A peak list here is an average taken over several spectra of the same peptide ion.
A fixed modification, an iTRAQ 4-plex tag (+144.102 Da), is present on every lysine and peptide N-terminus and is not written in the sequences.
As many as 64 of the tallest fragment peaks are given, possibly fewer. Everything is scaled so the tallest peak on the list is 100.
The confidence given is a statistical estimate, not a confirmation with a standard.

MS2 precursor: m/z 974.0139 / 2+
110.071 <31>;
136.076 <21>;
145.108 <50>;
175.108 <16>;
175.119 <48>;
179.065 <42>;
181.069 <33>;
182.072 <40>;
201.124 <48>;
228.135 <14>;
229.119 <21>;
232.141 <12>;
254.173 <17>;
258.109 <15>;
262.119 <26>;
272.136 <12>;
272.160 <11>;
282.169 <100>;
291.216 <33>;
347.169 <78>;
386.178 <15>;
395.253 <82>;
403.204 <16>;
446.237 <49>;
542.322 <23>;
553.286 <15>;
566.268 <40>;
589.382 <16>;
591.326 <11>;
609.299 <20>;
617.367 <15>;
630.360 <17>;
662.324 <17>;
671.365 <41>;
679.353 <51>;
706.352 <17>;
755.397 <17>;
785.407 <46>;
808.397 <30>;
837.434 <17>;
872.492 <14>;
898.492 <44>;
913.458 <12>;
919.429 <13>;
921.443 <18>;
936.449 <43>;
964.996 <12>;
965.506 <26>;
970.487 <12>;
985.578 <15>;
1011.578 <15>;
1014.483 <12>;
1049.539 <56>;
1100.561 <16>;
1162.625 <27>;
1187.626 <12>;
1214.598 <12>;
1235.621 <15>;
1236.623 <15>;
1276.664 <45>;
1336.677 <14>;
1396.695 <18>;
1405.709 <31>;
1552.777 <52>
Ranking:
- HIFENLLQEIYNNR [0.99]
Elemental formula: C85[13C]3H135N24[15N]O25
Monoisotopic mass: 1946.0132 Da
Share of listed intensity explained: 58%
Backbone bonds with an ion: 12 of 13
Residues the ladder does not order: none
Assigned peaks: 282.169 b1, 395.253 b2, 1049.539 y8, 1552.777 y12, 679.353 y5, 145.108 intact tag, 175.119 y1, 785.407 b5, 1276.664 y10, 898.492 b6, 936.449 y7, 671.365 b4, 566.268 y4, 1405.709 y11, 110.071 imm H, 808.397 y6, 1162.625 y9, 965.506 precursor-NH3(2+), 542.322 b3, 136.076 imm Y, 254.173 a1, 662.324 y5-NH3, 403.204 y3, 386.178 y3-NH3, 1011.578 b7, 258.109 internal-QE, 228.135 internal-NL, 919.429 y7-NH3, 272.136 y2-NH3

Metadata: The analysed material came from Plasmodium falciparum. Fragmentation = HCD.